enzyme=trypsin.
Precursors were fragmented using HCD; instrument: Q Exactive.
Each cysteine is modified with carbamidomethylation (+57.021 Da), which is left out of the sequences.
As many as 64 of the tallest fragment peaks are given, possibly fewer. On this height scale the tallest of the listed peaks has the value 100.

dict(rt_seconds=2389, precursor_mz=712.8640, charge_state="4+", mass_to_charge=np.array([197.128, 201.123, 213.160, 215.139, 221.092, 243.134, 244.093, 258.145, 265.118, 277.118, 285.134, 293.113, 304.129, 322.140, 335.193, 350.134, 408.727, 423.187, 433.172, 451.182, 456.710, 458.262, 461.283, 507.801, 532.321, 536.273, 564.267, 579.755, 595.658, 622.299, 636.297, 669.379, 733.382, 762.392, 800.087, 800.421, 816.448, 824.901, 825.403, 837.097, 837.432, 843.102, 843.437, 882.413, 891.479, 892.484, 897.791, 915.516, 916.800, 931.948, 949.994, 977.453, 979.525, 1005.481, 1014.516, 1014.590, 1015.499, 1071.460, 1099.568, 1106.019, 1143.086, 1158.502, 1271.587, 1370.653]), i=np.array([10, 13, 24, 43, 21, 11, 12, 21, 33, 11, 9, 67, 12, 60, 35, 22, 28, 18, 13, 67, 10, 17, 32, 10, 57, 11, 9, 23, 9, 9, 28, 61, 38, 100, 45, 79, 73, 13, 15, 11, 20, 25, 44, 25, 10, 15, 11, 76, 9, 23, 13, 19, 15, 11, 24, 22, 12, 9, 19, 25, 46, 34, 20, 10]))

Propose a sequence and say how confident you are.
TGYEISGIEDAERDANIVVFHAGTKR
How sure: secure, 99%

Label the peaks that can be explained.
  201.123 IS internal
  213.160 IV internal
  215.139 EI-CO internal
  221.092 GY internal
  243.134 EI internal
  258.145 ISG internal
  265.118 YE-CO internal
  285.134 FH internal
  293.113 YE internal
  304.129 b3-H2O
  322.140 b3
  335.193 y6++
  350.134 GYE internal
  408.727 y7++
  423.187 a4
  433.172 b4-H2O
  451.182 b4
  458.262 y8++
  461.283 y4
  507.801 y9++
  532.321 y5
  536.273 a5
  564.267 b5
  669.379 y6
  733.382 y20+++
  762.392 y21+++
  800.087 y22+++
  800.421 y22+++ isotope
  816.448 y7
  843.102 y23+++
  843.437 y23+++ isotope
  892.484 y16++
  915.516 y8
  949.994 y17++
  1014.516 y18++
  1014.590 y9
  1099.568 y20++
  1143.086 y21++

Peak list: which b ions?
b3, b4 and b5.

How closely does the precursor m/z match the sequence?
Against the calculated m/z of 712.8611, the error is +4.1 ppm.

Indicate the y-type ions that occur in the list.
y4, y5, y6, y7, y8, y9, y16, y17, y18, y20, y21, y22 and y23.